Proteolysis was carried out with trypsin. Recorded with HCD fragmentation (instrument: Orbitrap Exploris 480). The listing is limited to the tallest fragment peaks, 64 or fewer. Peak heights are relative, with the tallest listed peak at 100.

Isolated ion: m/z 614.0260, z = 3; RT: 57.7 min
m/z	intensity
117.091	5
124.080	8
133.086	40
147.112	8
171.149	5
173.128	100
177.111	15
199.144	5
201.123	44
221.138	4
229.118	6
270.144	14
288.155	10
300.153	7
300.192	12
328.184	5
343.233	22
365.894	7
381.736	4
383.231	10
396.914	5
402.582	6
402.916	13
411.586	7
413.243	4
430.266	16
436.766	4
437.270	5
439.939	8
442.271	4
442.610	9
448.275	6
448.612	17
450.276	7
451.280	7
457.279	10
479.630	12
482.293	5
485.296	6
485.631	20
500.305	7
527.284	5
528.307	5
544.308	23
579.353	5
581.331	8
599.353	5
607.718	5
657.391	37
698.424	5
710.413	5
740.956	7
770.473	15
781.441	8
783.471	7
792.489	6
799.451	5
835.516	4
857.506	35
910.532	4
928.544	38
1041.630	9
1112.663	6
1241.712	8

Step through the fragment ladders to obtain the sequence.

The uncharged mass of the precursor at m/z 614.0260 (3+) is 1839.056 Da.

y series, read from the C-terminus, starting from water plus a proton (19.018):
y1 147.112: +128.094 = K
y3 343.233: +196.121 = tentatively P + V, order unknown
y4 430.266: +87.033 = S
y5 544.308: +114.042 = N
y6 657.391: +113.083 = L/I
y7 770.473: +113.082 = L/I
y8 857.506: +87.033 = S
y9 928.544: +71.038 = A
y10 1041.630: +113.086 = L/I
y11 1112.663: +71.033 = A
y12 1241.712: +129.049 = E
Spacing between the final y ion and MH+: 598.35 = an unread stretch

Here is the b series, read from the N-terminus and starting from a proton (1.007):
b2 201.123: +200.116 = tentatively L/I + S, or T + V, order unknown
b3 288.155: +87.032 = S
b5 500.305: +212.150 = tentatively L/I + V, order unknown
b? 799.451: +299.146 = tentatively L/I + W, order unknown

The complement of y 1241.712 lies 99.05 from b 500.305: V

From these steps alone: [200.116 Da]S[212.150 Da]VEALASLLNS[196.121 Da]K. Read L as L or I.

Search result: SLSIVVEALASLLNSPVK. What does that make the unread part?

SL accounts for the 200.116 gap (calc. 200.116).
IV accounts for the 212.150 gap (calc. 212.152).
PV accounts for the 196.121 gap (calc. 196.121).
Its calculated mass is 1839.072 Da, and the precursor gives 1839.056.

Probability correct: 99%
Marked peaks: 147.112 -> y1 | 343.233 -> y3 | 430.266 -> y4 | 544.308 -> y5 | 657.391 -> y6 | 770.473 -> y7 | 857.506 -> y8 | 928.544 -> y9 | 1041.630 -> y10 | 1112.663 -> y11 | 1241.712 -> y12 | 201.123 -> b2 | 288.155 -> b3 | 500.305 -> b5 | 799.451 -> b8 | 527.284 -> y5-NH3 | 910.532 -> y9-H2O | 270.144 -> b3-H2O | 383.231 -> b4-H2O | 482.293 -> b5-H2O | 781.441 -> b8-H2O | 173.128 -> a2 | 171.149 -> VV-CO internal | 199.144 -> VV internal | 229.118 -> VE internal | 300.153 -> VEA internal | 300.192 -> SIV internal | 328.184 -> VVE internal